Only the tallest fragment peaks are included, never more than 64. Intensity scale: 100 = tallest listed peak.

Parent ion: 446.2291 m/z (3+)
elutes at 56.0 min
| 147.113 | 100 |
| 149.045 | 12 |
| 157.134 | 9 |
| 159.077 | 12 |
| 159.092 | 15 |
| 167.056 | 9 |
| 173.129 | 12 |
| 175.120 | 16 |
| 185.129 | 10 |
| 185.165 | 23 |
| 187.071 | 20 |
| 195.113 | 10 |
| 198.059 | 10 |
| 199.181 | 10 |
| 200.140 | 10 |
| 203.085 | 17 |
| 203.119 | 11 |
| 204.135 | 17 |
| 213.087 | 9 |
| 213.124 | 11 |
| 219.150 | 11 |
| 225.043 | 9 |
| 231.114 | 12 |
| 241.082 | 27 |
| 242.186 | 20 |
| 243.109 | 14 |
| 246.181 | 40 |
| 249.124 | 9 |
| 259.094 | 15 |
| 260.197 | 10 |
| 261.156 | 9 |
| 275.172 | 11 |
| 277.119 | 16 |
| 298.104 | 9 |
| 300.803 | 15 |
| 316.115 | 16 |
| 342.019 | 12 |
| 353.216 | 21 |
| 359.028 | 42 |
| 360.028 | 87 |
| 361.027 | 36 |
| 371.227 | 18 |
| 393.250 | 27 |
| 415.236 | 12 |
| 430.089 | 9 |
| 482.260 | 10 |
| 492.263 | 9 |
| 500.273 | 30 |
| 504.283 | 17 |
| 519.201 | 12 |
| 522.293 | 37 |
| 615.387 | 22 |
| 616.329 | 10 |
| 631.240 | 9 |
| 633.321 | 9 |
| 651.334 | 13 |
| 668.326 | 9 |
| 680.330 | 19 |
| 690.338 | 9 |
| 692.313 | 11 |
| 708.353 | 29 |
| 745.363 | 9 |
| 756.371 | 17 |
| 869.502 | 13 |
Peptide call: KLEEEGEEFVK [probable, 90%]
PTMs: none; Calculated mass: 1335.6558 Da; Matched intensity: 36%; Neutral mass: 1335.665 Da; Order not fixed by the main ion series: K1-L2
Peak labels: 147.113: y1, 246.181: y2, 393.250: y3, 522.293: y4, 651.334: y5, 708.353: y6, 242.186: b2, 371.227: b3, 500.273: b4, 504.283: y4-H2O, 633.321: y5-H2O, 690.338: y6-H2O, 353.216: b3-H2O, 482.260: b4-H2O, 668.326: b6-H2O, 298.104: int(EEG-H2O), 316.115: int(EEG)

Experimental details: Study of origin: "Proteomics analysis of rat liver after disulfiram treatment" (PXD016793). The sample material stems from Rattus norvegicus. Sample conditions: strain: Sprague-Dawley; material: liver; treatment: none (standard diet alone); dose: 0 mg/kg body weight; medium: standard diet; time: 12 weeks. Proteolytic enzyme: trypsin. MS instrument: Q Exactive | fragmentation: HCD.